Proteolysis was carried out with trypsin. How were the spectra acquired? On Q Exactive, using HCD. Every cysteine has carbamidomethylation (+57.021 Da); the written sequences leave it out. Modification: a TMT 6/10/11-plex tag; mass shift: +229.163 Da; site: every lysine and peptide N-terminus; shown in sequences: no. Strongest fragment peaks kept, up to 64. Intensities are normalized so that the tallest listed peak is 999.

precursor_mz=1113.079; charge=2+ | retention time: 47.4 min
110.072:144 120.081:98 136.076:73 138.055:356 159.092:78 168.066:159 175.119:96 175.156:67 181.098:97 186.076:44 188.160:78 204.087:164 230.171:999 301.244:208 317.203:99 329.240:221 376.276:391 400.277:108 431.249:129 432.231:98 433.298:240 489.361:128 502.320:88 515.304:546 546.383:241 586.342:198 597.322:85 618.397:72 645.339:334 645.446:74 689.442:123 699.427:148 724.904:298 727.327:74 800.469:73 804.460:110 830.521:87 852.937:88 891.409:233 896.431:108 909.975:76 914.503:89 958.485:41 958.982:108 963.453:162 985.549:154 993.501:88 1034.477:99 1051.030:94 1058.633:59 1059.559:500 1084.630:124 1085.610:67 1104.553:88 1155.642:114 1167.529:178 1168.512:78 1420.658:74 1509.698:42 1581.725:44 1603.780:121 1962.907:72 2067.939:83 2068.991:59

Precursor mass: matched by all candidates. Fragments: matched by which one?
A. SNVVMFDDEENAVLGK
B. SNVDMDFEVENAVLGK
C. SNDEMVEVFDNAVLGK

B, peptide SNVDMDFEVENAVLGK. Ion matches (b and y): 8 for A, 12 for B and 9 for C.

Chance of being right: 99%
Ions assigned:
376.28: y1
433.30: y2
546.38: y3
645.45: y4
830.52: y6
1058.63: y8
317.20: b1
431.25: b2
645.34: b4
891.41: b6
1167.53: b8
1509.70: b11
502.32: a3
1104.55: p-17(2+)
120.08: F immonium
230.17: intact tag